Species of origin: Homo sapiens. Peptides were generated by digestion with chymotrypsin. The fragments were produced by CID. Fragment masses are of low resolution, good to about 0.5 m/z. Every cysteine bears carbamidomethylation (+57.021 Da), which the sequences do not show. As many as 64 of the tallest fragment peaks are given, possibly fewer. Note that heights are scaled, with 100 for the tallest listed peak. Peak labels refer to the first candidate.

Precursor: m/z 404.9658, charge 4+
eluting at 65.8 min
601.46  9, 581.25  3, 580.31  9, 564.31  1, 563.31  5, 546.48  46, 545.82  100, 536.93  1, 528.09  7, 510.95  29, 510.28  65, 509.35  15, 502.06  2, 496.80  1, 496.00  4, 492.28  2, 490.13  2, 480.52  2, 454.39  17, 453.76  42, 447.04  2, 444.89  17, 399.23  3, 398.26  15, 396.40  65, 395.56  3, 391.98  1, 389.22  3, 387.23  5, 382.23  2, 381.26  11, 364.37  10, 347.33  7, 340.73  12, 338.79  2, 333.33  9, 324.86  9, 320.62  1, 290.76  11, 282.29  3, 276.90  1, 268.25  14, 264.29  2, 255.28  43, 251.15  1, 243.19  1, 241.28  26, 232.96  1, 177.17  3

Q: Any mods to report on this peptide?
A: No modification to report.

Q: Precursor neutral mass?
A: From (m/z − 1.00728) × 4 we get 1615.834 Da.

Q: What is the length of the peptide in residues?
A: The peptide has 13 residues.

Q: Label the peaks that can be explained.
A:
b2-H2O+	268.25
y8+++	340.73
y9+++	364.37
b3-H2O+	381.26
y6++	389.22
y3+	398.26
y11+++ or y7-H2O++	444.89
y7++	453.76
b4-H2O+	509.35
y8++	510.28
y9++	545.82
b5-H2O+	580.31

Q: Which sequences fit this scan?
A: ERLQAIEHELHEL (high)

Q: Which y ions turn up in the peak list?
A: y3, y6, y7, y8 and y9.

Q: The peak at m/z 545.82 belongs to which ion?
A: Peak m/z 545.82 -> y9++: the last 9 residues (AIEHELHEL), charge 2+.

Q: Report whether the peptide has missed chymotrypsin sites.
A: The count is 2, after L3 and L10.

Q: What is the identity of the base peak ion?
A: The m/z 545.82 peak is y9++, meaning the last 9 residues (AIEHELHEL), charge 2+.